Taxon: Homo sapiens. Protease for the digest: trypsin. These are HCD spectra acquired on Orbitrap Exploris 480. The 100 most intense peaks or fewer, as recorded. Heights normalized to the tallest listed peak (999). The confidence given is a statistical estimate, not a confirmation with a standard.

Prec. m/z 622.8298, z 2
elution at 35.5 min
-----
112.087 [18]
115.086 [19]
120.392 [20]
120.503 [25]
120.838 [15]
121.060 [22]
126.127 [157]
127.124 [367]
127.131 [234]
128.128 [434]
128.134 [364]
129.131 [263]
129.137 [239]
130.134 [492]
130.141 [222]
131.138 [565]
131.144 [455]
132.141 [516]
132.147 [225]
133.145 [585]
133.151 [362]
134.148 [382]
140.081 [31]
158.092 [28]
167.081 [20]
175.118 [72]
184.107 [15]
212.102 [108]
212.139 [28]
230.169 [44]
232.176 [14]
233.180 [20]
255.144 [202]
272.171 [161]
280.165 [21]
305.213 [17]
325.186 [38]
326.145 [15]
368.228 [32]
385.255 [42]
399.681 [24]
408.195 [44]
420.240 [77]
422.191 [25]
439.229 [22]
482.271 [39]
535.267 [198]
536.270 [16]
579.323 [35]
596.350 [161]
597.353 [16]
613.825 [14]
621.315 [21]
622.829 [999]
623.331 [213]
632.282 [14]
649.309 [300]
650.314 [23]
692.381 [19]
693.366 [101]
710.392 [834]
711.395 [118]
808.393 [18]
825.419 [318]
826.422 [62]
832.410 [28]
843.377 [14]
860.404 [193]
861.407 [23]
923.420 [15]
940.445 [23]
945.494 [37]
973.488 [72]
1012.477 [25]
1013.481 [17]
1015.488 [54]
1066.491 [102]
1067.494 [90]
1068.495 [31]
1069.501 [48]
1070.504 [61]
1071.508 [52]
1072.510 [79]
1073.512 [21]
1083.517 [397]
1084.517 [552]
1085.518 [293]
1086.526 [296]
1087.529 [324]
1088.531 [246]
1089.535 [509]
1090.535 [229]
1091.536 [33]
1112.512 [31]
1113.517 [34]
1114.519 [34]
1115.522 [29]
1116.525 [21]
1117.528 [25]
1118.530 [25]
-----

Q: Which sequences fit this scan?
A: [+304.2071]-DDNPNLPR (prob. 0.99)

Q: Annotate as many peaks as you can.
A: {"112.087": "imm. R-NH3", "126.127": "tag reporter", "127.124": "tag reporter", "127.131": "tag reporter", "128.128": "tag reporter", "128.134": "tag reporter", "129.131": "tag reporter", "129.137": "tag reporter", "130.134": "tag reporter", "130.141": "tag reporter", "131.138": "tag reporter", "131.144": "tag reporter", "132.141": "tag reporter", "132.147": "tag reporter", "133.145": "tag reporter", "133.151": "tag reporter", "134.148": "tag reporter", "158.092": "y1-NH3", "175.118": "y1", "184.107": "int NP-CO", "212.102": "int NP", "255.144": "y2-NH3", "272.171": "y2", "305.213": "intact tag", "325.186": "int PNL", "326.145": "int NPN", "368.228": "y3-NH3", "385.255": "y3", "420.240": "b1", "439.229": "int NPNL", "482.271": "y4-NH3", "535.267": "b2", "536.270": "b2 isotope", "579.323": "y5-NH3", "596.350": "y5", "597.353": "y5 isotope", "613.825": "precursor-H2O^2+", "622.829": "precursor^2+", "623.331": "precursor^2+ isotope", "632.282": "b3-NH3", "649.309": "b3", "650.314": "b3 isotope", "693.366": "y6-NH3", "710.392": "y6", "711.395": "y6 isotope", "808.393": "y7-NH3", "825.419": "y7", "826.422": "y7 isotope", "832.410": "a5", "843.377": "b5-NH3", "860.404": "b5", "861.407": "b5 isotope", "945.494": "a6", "973.488": "b6"}

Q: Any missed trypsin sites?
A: No missed cleavages.

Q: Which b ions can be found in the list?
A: b1, b2, b3, b5 and b6.

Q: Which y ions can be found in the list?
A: y1, y2, y3, y5, y6 and y7.